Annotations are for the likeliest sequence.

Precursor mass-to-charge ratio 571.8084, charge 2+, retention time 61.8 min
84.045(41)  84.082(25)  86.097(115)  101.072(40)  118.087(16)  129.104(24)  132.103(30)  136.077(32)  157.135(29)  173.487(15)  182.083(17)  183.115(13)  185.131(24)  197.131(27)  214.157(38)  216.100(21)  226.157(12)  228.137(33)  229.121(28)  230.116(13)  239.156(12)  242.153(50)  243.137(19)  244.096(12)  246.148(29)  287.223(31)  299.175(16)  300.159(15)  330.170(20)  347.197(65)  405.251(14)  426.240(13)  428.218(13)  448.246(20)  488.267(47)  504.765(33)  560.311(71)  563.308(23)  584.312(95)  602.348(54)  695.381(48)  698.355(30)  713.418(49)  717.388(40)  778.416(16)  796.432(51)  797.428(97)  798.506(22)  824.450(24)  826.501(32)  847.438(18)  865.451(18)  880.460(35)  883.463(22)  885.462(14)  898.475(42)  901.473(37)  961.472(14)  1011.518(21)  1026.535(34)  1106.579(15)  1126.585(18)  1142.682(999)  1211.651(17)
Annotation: 132.103 = y1+; 347.197 = y3+; 448.246 = y4+; 717.388 = y7+; 901.473 = y9+; 242.153 = b2+; 426.240 = b4+; 695.381 = b7+; 796.432 = b8+; 883.463 = b9+; 1011.518 = b10+; 243.137 = y2-NH3+; 330.170 = y3-NH3+; 778.416 = b8-H2O+; 865.451 = b9-H2O+; 101.072 = a1+; 214.157 = a2+; 84.045 = imm(Q-NH3); 86.097 = imm(L/I)
Top hit: QLPSPTATSQL - 99%
Mods: none | Theoretical neutral mass: 1141.5979 Da | Error: +3.8 ppm | Order not fixed by the main ion series: Q1-L2, P3-S4, P5-A7
Probable second peptide in the scan: ALDQGVNVTQV (2+), giving 118.087 = y1+; 185.131 = b2+; 246.148 = y2+; 300.159 = b3+; 428.218 = b4+; 560.311 = y5+; 584.312 = b6+; 698.355 = b7+; 797.428 = b8+; 898.475 = b9+; 1026.535 = b10+

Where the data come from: The sample was prepared from Homo sapiens. Recorded for this sample: run type: fraction series; strain: SK-N-MC expressing HLA-A*02:01; material: cells; health: Ewing sarcoma; treatment: untreated; extract: HLA class I peptides (bb7.2 immunoprecipitation); fraction: 6. Was there a digestion step? No, the peptides were measured without protease treatment. Run on Orbitrap Fusion.